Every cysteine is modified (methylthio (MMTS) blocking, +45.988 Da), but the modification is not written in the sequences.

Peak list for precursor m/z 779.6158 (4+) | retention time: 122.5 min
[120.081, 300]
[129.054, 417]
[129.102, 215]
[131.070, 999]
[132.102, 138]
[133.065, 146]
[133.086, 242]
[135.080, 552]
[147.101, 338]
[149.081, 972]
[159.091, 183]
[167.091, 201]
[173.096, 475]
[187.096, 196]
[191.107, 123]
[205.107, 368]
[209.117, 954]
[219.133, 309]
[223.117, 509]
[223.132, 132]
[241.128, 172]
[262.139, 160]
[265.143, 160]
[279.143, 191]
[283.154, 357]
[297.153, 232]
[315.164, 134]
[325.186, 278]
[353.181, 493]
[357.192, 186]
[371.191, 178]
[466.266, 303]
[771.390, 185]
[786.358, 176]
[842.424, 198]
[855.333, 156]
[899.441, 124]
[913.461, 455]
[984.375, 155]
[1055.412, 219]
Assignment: KIEDAVDAAIQWLDHNQLAESDEFDDK (prob. 0.90)
Mods: none
Precursor error: -2.5 ppm
Share of listed intensity explained: 18%
Cleavages seen: 7 of 26
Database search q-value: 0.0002
Residues whose order the peaks leave open: K1-D7, I10-L18, S21-D25, D26-K27
Assigned peaks:
[120.081, 300] imm F
[129.054, 417] none
[129.102, 215] y1-H2O
[131.070, 999] none
[132.102, 138] none
[133.065, 146] none
[133.086, 242] none
[135.080, 552] none
[147.101, 338] none
[149.081, 972] none
[159.091, 183] imm W
[167.091, 201] none
[173.096, 475] none
[187.096, 196] none
[191.107, 123] none
[205.107, 368] none
[209.117, 954] none
[219.133, 309] none
[223.117, 509] none
[223.132, 132] none
[241.128, 172] none
[262.139, 160] y2
[265.143, 160] none
[279.143, 191] none
[283.154, 357] none
[297.153, 232] none
[315.164, 134] none
[325.186, 278] none
[353.181, 493] none
[357.192, 186] none
[371.191, 178] none
[466.266, 303] none
[771.390, 185] b7
[786.358, 176] none
[842.424, 198] b8
[855.333, 156] y7
[899.441, 124] none
[913.461, 455] b9
[984.375, 155] y8
[1055.412, 219] y9

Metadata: Source organism: Marchantia polymorpha. Protease used: trypsin. The measurements used Orbitrap Exploris 480 as the mass spectrometer and HCD for fragmentation.